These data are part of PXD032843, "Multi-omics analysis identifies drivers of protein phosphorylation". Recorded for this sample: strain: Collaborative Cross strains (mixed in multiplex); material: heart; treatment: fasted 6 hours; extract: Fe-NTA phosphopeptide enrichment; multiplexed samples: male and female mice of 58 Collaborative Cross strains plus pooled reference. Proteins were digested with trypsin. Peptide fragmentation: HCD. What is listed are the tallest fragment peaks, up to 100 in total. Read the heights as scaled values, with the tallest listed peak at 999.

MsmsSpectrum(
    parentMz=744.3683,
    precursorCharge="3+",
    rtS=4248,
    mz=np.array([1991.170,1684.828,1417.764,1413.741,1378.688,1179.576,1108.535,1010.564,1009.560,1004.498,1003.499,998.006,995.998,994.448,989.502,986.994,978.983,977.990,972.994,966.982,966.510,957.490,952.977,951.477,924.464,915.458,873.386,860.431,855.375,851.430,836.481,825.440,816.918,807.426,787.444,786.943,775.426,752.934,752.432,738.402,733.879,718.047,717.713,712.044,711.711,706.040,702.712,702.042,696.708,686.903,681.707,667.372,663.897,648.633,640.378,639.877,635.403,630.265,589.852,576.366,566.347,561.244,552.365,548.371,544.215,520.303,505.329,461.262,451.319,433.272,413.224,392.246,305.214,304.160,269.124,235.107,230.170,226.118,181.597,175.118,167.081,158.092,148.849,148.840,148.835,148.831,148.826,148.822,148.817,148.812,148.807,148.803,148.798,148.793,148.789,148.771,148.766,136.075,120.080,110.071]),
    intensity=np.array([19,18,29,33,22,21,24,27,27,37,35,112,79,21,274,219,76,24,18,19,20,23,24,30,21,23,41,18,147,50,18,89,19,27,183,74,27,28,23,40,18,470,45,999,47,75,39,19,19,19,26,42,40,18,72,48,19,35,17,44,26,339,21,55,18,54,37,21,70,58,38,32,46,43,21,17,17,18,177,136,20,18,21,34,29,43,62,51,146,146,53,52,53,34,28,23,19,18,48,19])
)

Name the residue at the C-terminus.
That is arginine (R).

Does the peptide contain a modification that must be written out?
Yes, this peptide has a TMTpro tag on the N-terminus, phosphorylation on S12 and carbamidomethylation on C14.

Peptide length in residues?
Peptide length = 16 residues.

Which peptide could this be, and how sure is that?
(tmtpro)-QSFASLALRPQS(ph)PC(cam)ER (99%)

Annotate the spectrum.
175.118 [y1], 304.160 [y2], 561.244 [y4], 433.272 [b1], 520.303 [b2], 667.372 [b3], 738.402 [b4], 825.440 [b5], 1009.560 [b7], 639.877 [b9(2+)], 752.432 [b11(2+)], 158.092 [y1-NH3], 544.215 [y4-NH3], 630.265 [y5-H3PO4], 855.375 [y7-H3PO4], 733.879 [y13-H3PO4(2+)], 807.426 [b5-H2O], 786.943 [b12-H3PO4(2+)], 711.711 [p-H3PO4(3+)], 120.080 [F immonium], 305.214 [whole tag], 640.378 [b9(2+)+i], 752.934 [b11(2+)+i], 1010.564 [b7+i]

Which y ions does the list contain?
y1, y2 and y4.